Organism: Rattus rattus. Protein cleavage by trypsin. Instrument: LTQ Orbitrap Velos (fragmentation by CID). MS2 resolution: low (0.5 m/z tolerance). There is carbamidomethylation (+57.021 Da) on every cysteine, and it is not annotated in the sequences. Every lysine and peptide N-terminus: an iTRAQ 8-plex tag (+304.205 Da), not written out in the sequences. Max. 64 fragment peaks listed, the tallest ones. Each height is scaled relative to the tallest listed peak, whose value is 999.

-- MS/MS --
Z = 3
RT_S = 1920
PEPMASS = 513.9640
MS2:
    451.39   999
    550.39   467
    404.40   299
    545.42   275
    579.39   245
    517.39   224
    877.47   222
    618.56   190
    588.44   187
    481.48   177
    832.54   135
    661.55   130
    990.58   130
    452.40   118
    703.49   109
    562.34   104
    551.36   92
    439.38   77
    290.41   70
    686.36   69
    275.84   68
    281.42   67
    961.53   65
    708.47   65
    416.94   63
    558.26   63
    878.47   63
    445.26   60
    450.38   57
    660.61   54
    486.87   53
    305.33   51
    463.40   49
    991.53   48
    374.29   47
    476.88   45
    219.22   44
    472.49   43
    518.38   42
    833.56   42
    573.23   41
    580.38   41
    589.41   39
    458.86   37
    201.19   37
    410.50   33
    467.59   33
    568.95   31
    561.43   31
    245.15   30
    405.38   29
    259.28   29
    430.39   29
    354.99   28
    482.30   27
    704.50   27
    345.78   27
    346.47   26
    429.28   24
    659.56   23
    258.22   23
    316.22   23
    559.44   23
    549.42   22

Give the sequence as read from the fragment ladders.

Charge 3+ and m/z 513.9640 put the neutral mass of the precursor at 1538.870 Da.

From the C-terminus, the y series, with water plus one proton (19.018) as its origin:
y1 451.39: +432.37 = K(+304.21)
y2 579.39: +128.00 = Q
y3 708.47: +129.08 = E
The gap from the last y ion to the whole peptide (MH+) is 831.41, which corresponds to an unassigned stretch

b series, read from the N-terminus, starting from a proton (1.007):
b1 404.40: +403.39 = V with the terminal +304.21
b2 517.39: +112.99 = L/I
b3 588.44: +71.05 = A
b4 703.49: +115.05 = D
b5 832.54: +129.05 = E
b6 961.53: +128.99 = E
Last b ion to MH+ minus water: 560.34 = a gap (could be K(+304.21) + Q, in either order)

This spectrum was matched to VIADEEQK, which has a computed mass of 1538.877 Da. Note that the steps do not separate L from I.

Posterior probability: 99%
Fragment matches:
mz,ion
404.40,b1
405.38,b1 isotope
451.39,y1
452.40,y1 isotope
476.88,y5^2+
481.48,b6^2+
517.39,b2
518.38,b2 isotope
545.42,b7^2+
561.43,y2-18
562.34,y2-17
568.95,y7^2+
579.39,y2
580.38,y2 isotope
588.44,b3
589.41,b3 isotope
703.49,b4
704.50,b4 isotope
708.47,y3
832.54,b5
833.56,b5 isotope
961.53,b6